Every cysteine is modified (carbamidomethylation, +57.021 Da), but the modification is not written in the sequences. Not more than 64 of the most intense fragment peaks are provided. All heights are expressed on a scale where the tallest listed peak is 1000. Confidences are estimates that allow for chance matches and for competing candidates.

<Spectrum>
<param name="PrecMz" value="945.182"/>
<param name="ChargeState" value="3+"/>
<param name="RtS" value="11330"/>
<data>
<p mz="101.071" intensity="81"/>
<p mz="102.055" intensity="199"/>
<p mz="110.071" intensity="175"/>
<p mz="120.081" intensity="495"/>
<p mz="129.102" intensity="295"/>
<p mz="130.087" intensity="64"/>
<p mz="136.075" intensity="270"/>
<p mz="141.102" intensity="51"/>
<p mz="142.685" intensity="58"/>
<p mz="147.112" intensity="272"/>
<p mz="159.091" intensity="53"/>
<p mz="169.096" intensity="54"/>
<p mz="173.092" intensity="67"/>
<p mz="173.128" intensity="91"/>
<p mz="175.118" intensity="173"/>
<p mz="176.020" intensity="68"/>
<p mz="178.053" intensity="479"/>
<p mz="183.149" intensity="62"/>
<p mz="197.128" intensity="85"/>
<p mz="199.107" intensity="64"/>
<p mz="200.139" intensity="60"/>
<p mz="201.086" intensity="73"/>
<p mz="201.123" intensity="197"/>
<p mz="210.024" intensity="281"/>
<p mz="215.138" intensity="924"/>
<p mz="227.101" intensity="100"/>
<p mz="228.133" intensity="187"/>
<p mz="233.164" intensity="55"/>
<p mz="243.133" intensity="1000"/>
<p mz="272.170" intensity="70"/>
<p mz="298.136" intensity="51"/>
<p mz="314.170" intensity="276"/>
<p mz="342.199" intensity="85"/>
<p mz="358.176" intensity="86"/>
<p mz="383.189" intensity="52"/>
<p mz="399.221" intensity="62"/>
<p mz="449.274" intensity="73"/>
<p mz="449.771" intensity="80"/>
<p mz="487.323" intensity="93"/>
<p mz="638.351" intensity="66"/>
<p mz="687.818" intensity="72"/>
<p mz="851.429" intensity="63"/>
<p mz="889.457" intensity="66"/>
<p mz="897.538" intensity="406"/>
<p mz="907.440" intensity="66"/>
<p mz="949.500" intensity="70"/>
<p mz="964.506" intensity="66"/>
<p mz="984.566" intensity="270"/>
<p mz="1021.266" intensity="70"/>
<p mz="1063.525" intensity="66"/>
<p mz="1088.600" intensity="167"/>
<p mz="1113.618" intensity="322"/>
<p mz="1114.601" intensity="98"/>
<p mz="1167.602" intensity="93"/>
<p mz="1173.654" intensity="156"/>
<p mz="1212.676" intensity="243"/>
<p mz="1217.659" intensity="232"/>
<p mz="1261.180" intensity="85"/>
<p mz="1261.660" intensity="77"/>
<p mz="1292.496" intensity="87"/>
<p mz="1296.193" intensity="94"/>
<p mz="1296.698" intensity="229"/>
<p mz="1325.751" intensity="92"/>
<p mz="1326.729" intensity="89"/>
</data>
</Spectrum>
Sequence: LEASSGILEVLHCVLVESPEALNIIK
Estimated confidence: good
Alternatives: -
Formula: C126H213N31O40S | Monoisotopic mass: 2832.5307 Da | Bonds covered: 11 of 25 | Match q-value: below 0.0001 | Neutral mass: 2832.524 Da
Labelled peaks: 147.112: y1, 487.323: y4, 897.538: y8, 449.274: y8^2, 984.566: y9, 1113.618: y10, 1212.676: y11, 1325.751: y12, 1088.600: y19^2, 1173.654: y21^2, 1296.193: y24^2, 243.133: b2, 314.170: b3, 129.102: y1-18, 130.087: y1-17, 383.189: b4-18, 215.138: a2, 173.092: int. EA-28, 199.107: int. PE-28, 200.139: int. LN-28, 201.086: int. EA, 227.101: int. PE, 228.133: int. LN, 342.199: int. LEV, 638.351: int. PEALNI, 102.055: immonium E, 110.071: immonium H, 449.771: y8^2 13C, 1296.698: y24^2 13C

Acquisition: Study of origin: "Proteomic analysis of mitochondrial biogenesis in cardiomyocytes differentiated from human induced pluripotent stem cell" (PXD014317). The study covers Homo sapiens and Mus musculus. Recorded for this sample: material: heart; time: adult (90 days); extract: mitochondria-enriched protein extract. For digestion, trypsin was used. Instrument for these spectra: Q Exactive.